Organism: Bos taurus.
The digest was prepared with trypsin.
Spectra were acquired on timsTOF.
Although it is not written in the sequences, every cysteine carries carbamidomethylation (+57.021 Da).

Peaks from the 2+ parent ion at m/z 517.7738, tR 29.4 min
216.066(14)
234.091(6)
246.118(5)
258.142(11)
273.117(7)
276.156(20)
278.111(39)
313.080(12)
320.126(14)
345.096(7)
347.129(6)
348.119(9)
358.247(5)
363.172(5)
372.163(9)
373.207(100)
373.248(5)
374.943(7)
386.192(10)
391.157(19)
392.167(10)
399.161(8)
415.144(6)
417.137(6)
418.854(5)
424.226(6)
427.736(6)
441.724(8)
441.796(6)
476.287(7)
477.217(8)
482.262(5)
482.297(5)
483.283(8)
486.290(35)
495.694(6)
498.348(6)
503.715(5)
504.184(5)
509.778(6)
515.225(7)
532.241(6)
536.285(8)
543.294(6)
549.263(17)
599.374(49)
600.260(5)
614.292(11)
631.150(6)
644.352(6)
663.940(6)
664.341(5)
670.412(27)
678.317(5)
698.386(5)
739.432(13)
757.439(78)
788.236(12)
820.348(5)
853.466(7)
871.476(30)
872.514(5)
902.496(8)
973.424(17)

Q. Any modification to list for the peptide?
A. No reportable modification.

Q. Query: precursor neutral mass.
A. That works out to 1033.533 Da: (m/z − 1.00728) × 2.

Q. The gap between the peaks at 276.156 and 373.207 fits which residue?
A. A gap of 97.051 fits proline (P), residue mass 97.053.

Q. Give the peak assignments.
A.
276.156: y2
373.207: y3
486.290: y4
599.374: y5
670.412: y6
757.439: y7
871.476: y8
278.111: b2
549.263: b5
258.142: y2-H2O
739.432: y7-H2O
853.466: y8-H2O
427.736: y8-NH3²⁺
347.129: b3-H2O
348.119: b3-NH3
532.241: b5-NH3
273.117: int. NSA

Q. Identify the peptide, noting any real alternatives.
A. YNSALLPEK, probability 0.90

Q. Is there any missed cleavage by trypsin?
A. Missed sites: 0.

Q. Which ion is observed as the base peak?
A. The peak at m/z 373.207 is the ion y3, which here means the last 3 residues (PEK), charge 1+.

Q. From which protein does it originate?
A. Transmembrane protein 126A (TMEM126A, Q32L86), residues 135 to 143.

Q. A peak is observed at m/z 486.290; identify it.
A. The identity of the m/z 486.290 peak is y4: the last 4 residues (LPEK), charge 1+.